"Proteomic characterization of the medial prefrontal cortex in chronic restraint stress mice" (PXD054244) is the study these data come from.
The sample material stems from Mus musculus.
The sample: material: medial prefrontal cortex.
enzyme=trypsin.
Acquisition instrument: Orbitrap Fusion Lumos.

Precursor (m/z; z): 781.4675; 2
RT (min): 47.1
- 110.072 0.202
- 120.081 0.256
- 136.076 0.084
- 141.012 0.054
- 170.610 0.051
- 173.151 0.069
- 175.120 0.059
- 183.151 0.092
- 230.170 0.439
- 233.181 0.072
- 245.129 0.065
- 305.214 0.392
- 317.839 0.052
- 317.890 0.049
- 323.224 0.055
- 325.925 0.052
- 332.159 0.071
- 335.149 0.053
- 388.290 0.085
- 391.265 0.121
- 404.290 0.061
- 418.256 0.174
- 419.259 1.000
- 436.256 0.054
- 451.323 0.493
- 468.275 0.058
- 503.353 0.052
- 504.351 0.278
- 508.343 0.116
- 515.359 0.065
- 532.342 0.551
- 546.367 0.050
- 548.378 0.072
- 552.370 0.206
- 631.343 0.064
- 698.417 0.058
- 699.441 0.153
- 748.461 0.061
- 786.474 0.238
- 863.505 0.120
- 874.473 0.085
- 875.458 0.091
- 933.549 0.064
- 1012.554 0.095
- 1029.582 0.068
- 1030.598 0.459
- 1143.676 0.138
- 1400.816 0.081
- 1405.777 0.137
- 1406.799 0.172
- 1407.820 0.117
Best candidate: [TMTpro]-NLPFSFTK[TMTpro]
Posterior probability: 99%
Modified residues: a TMTpro tag on the N-terminus and a TMTpro tag on K8
Molecular formula: C62[13C]14H118N12[15N]4O18
Calculated mass: 1560.9161 Da
Error: +2.8 ppm
Share of listed intensity explained: 58%
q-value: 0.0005
Precursor neutral mass: 1560.920 Da
Order not fixed by the main ion series: none
Ions assigned: {"y1": 451.323, "y2": 552.370, "y3": 699.441, "y4": 786.474, "y5": 933.549, "y6": 1030.598, "y7": 1143.676, "b1": 419.259, "b2": 532.342, "b5": 863.505, "a1": 391.265, "a2": 504.351, "int. PF": 245.129, "immonium F": 120.081, "tag ion": 305.214}